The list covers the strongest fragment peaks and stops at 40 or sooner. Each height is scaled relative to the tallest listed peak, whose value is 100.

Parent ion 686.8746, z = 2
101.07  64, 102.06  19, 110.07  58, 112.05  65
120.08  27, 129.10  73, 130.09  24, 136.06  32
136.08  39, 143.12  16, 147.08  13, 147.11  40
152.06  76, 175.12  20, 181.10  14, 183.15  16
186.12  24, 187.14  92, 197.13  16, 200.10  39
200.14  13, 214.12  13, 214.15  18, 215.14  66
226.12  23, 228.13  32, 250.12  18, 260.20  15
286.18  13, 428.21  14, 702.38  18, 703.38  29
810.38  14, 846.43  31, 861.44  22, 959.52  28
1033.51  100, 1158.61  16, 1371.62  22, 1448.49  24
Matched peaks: 147.11 y1, 846.43 y8, 959.52 y9, 1158.61 y11, 215.14 b2, 286.18 b3, 129.10 y1-H2O, 130.09 y1-NH3, 197.13 b2-H2O, 187.14 a2, 101.07 imm Q, 102.06 imm E
Proposed peptide: TLAQIENSAAVQK (90%)
Elemental formula: C58H101N17O21 | Calculated mass: 1371.7358 Da | Precursor mass error: -0.8 ppm | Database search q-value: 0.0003 | Peptide ends: one end was not made by the enzyme

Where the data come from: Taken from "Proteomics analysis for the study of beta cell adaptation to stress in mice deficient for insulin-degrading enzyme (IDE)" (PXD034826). Origin (species): Mus musculus. Recorded for this sample: strain: NOD; material: pancreatic islets. The protease used was trypsin. Mass spectrometer: timsTOF. Where isotope peaks gave a fragment's charge, it was converted to its singly charged m/z.